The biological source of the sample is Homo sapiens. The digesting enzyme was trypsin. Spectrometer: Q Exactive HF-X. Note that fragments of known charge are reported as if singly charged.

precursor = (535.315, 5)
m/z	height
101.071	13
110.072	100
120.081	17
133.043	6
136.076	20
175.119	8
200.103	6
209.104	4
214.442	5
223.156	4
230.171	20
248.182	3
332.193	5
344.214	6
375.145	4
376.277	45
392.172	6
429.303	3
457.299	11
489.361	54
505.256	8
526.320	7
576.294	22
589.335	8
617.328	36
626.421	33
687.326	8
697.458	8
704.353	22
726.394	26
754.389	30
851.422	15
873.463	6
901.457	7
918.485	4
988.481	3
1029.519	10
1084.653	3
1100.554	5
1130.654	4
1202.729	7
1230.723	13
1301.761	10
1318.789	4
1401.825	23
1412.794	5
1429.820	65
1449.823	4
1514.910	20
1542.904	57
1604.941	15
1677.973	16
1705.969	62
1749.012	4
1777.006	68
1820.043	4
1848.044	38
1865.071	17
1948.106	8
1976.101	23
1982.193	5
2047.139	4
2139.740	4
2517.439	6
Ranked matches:
#1 (+229.16)-RQETK(+229.16)EAQLYAAQAHLK(+229.16), probability 99%
Theoretical neutral mass: 2671.5378 Da | Intensity explained: 68% | Backbone bonds with an ion: 11 of 16 | Source protein: Nuclear autoantigenic sperm protein (NASP, P49321) | Order not shown by the fragments: R1-E6
Peak assignments: 110.072 Imm-H, 1777.006 b11, 1429.820 b8, 1705.969 b10, 1542.904 b9, 489.361 y2, 376.277 y1, 1848.044 b12, 626.421 y3, 1401.825 a8, 1976.101 b13, 230.171 whole tag, 136.076 Imm-Y, 1514.910 a9, 1677.973 a10, 1230.723 b6, 101.071 Imm-Q, 1301.761 b7, 697.458 y4, 1948.106 a13, 1202.729 a6, 200.103 int(AQ), 1412.794 b8-NH3, 1749.012 a11, 1820.043 a12, 2047.139 b14, 209.104 int(AH), 1130.654 y8, 1084.653 b5-NH3